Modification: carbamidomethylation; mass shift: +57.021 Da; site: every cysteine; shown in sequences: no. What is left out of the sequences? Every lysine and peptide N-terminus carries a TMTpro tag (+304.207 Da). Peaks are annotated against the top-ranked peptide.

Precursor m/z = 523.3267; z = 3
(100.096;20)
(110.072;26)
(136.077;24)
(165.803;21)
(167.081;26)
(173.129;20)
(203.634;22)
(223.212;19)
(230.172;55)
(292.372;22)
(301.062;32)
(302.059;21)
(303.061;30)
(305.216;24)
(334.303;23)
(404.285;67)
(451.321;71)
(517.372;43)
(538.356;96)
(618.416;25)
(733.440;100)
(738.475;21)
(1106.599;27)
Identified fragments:
451.321: y1
538.356: y2
738.475: y4
404.285: b1
517.372: b2
618.416: b3
733.440: b4
305.216: intact tag
Match: VITDPSLSK
Certainty: 99%
PTMs: only the fixed ones
Molecular formula: C58[13C]14H124N12[15N]4O21
Mass error: +6.7 ppm
Share of listed intensity explained: 54%
Bond coverage: 7 of 8
Protein: Dual E2 ubiquitin-conjugating enzyme/E3 ubiquitin-protein ligase BIRC6 (Birc6, O88738)
Protein's organism: Mus musculus
Precursor neutral mass: 1566.958 Da

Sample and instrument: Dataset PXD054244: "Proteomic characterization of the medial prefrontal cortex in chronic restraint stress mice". Sampled organism(s): Mus musculus. Conditions of this sample: material: medial prefrontal cortex. The digest was prepared with trypsin. Data were collected on Orbitrap Fusion Lumos.